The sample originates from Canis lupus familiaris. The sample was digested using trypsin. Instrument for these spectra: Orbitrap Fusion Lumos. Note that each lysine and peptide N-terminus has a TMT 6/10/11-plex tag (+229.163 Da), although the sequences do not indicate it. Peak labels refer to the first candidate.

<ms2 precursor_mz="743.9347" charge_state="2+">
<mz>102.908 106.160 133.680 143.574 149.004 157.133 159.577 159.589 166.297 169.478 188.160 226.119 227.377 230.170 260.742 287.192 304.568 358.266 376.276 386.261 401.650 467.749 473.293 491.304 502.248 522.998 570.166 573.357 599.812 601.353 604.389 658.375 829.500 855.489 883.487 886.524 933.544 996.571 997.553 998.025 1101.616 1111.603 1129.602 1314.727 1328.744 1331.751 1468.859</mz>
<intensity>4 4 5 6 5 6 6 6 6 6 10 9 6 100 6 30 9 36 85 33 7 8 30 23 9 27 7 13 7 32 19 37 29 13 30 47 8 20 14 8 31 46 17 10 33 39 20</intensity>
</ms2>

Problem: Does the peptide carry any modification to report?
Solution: None.

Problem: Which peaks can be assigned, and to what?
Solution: 376.276 y1 +K, 491.304 y2 +D, 604.389 y3 +I, 829.500 y5 +PQ, 886.524 y6 +G, 1101.616 y8 +SQ, 287.192 b1 +G, 386.261 b2 +V, 473.293 b3 +S, 601.353 b4 +Q, 658.375 b5 +G, 883.487 b7 +PQ, 996.571 b8 +I, 1111.603 b9 +D, 997.553 y7-NH3, 358.266 a2, 573.357 a4, 855.489 a7, 226.119 internal PQ, 230.170 cleaved tag

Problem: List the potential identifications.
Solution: GVSQGPQIDK 99%